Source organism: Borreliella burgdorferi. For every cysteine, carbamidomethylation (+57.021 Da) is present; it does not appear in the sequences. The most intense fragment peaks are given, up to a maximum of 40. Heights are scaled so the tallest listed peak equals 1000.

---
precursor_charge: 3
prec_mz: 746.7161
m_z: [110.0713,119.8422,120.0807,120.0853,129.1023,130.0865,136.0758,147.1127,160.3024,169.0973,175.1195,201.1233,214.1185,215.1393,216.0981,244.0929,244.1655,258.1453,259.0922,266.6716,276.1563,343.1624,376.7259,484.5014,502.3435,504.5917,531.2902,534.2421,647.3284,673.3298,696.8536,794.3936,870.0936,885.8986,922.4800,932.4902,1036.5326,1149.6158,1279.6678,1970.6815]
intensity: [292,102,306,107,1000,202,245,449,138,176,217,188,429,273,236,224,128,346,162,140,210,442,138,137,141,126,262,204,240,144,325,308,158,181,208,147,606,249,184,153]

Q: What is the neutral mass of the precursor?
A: 2237.126 Da = 3 × (m/z − 1.00728).

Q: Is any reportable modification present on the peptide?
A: Yes, the peptide bears acetylation on the N-terminus.

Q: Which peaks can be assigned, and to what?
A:
147.1127 → y1
276.1563 → y2
534.2421 → y4
647.3284 → y5
794.3936 → y6
922.4800 → y7
1036.5326 → y8
1149.6158 → y9
696.8536 → y11(2+)
129.1023 → y1-18
130.0865 → y1-17
258.1453 → y2-18
343.1624 → int(VNE)
120.0807 → Imm-F

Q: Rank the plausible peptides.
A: {"(ac)-SRFNSIVNEINKFIEEEK": 0.99}

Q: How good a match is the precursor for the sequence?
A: The deviation from the calculated m/z of 746.7182 is -2.8 ppm.

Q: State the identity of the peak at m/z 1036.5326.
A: For m/z 1036.5326, the assignment is y8: the last 8 residues (NKFIEEEK), charge 1+.